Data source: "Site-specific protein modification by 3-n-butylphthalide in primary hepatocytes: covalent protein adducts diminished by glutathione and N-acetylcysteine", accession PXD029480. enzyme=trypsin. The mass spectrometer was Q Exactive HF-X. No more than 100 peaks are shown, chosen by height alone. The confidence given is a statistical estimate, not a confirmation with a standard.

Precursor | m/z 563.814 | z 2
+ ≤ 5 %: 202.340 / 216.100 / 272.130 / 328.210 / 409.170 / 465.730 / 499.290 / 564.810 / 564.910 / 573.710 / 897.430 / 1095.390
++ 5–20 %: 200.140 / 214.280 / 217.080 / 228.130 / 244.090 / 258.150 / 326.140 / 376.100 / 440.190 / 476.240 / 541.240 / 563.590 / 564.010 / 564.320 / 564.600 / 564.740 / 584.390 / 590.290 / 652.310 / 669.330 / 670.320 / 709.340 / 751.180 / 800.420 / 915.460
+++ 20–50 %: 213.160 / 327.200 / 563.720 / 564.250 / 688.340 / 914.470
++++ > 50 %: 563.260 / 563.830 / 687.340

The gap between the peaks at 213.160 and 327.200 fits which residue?
The gap equals 114.040 and corresponds to asparagine (N), which has a residue mass of 114.043.

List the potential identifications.
1. VINLPNNNTK, confident, 99%

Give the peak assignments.
  213.160 b2
  327.200 b3
  440.190 internal PNNN
  476.240 y4
  590.290 y5
  669.330 y6-H2O
  670.320 y6-NH3
  687.340 y6
  688.340 y6 isotope
  800.420 y7
  897.430 y8-NH3
  914.470 y8